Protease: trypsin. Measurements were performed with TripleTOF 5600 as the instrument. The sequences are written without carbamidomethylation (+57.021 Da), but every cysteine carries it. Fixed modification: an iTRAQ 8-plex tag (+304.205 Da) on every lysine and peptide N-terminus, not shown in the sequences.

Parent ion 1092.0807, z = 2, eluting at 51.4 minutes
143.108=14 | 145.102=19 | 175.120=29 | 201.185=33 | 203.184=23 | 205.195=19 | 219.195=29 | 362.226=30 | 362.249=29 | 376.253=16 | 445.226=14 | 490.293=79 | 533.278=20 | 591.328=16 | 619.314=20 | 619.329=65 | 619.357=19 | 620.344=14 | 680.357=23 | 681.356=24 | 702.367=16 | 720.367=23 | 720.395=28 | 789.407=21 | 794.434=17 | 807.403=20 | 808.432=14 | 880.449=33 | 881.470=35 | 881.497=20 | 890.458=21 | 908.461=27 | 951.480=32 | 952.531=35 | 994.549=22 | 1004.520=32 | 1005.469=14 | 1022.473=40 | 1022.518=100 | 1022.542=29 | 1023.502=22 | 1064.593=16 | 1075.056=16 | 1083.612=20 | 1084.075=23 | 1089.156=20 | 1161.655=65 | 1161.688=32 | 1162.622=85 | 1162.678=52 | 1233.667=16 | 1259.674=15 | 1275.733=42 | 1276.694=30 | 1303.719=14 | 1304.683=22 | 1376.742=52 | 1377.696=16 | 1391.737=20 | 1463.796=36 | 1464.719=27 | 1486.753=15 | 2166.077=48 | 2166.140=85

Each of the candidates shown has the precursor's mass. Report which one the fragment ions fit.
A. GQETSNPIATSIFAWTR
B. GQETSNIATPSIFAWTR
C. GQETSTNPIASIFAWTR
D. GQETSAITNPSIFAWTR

C
A count of matched b and y ions gives 8 for A, 8 for B, 12 for C and 8 for D.

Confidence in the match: 0.99
Peak assignments: {"175.120": "y1", "445.226": "y3-NH3", "490.293": "b2", "533.278": "y4", "619.329": "b3", "680.357": "y5", "702.367": "b4-H2O", "720.395": "b4", "789.407": "b5-H2O", "807.403": "b5", "890.458": "b6-H2O", "908.461": "b6", "1005.469": "b7-NH3", "1022.518": "b7", "1064.593": "y9", "1161.655": "y10", "1376.742": "y12", "1463.796": "y13", "1486.753": "b12-NH3"}